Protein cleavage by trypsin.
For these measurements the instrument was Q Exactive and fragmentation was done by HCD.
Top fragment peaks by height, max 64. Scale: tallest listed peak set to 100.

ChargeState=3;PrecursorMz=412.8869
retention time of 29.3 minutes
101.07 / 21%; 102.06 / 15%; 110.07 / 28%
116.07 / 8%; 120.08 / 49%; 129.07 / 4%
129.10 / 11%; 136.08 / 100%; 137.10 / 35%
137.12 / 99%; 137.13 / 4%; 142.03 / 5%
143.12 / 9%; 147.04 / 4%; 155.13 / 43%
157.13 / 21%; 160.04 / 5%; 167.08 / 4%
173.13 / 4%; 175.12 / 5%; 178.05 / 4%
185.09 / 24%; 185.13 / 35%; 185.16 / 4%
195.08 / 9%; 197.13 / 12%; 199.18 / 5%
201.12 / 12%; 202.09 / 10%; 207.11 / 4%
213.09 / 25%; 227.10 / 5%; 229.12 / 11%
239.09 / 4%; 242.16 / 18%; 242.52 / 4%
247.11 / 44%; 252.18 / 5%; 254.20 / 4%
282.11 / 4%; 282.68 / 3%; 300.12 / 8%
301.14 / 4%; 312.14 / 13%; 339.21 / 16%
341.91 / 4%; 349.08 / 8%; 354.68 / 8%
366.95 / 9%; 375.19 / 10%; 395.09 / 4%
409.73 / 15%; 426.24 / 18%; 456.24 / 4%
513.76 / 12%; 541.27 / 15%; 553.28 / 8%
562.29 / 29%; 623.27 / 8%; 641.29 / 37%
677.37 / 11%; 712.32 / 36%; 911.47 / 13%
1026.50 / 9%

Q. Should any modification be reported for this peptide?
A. Yes, this peptide carries a heavy SILAC label on K6 and a heavy SILAC label on K11.

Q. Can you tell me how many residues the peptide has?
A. Length: 11 residues.

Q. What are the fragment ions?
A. 120.08 immonium F; 137.12 y1-H2O; 155.13 y1; 242.16 y2; 282.11 PDS-H2O internal; 300.12 PDS internal; 339.21 y3; 375.19 y10 3+; 426.24 y4; 456.24 y8 2+; 513.76 y9 2+; 541.27 y5; 553.28 y10-H2O 2+; 562.29 y10 2+; 677.37 y6; 911.47 y8; 1026.50 y9

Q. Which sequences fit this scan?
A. LPDSFK[+8.0142]DSPSK[+8.0142]
Match confidence: almost certain, 99%